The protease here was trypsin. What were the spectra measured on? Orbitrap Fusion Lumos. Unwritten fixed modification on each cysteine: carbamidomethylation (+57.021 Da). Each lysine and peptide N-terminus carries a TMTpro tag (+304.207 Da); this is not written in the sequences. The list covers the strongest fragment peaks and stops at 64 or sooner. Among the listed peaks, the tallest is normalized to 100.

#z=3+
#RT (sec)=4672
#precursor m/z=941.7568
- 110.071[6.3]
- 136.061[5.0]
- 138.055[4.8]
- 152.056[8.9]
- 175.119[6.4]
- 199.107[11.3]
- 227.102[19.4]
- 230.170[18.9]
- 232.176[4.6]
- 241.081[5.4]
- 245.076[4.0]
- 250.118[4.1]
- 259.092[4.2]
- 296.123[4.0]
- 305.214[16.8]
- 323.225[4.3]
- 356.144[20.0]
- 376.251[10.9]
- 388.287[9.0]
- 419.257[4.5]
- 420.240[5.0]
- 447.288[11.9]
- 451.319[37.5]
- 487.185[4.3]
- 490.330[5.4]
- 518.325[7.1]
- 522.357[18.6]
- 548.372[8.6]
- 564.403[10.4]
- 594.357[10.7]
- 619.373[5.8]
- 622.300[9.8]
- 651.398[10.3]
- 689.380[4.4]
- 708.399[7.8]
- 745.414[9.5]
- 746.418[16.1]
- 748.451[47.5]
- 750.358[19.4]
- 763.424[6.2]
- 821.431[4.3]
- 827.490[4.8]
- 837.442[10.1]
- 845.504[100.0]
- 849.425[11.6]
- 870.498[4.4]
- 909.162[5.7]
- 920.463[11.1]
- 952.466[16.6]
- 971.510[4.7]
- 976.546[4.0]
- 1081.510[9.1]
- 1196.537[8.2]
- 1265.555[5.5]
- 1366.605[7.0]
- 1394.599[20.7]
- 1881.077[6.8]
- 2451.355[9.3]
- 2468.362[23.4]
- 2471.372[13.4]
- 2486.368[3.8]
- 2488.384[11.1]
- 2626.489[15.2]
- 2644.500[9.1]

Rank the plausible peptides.
AAFNEDEDS[Phospho]EPEEMPPEAK
Chance of being right: 99%

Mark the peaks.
{"845.504": "y5", "748.451": "y4", "451.319": "y1", "1394.599": "b10-H3PO4", "356.144": "EPE internal", "227.102": "EP internal", "522.357": "y2", "305.214": "cleaved tag", "952.466": "b6", "447.288": "b2", "199.107": "EP-CO internal", "376.251": "b1", "594.357": "b3", "651.398": "y3", "837.442": "b5", "1081.510": "b7", "1196.537": "b8", "708.399": "b4", "1265.555": "b9-H3PO4", "241.081": "EE-H2O internal", "827.490": "y5-H2O", "487.185": "PEEM internal", "259.092": "EE internal", "245.076": "ED internal", "976.546": "y6"}

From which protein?
PEST proteolytic signal-containing nuclear protein (Pcnp, Q6P8I4), residues 111 to 129.

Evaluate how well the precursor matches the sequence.
With a calculated m/z of 941.7570, the error comes to -0.2 ppm.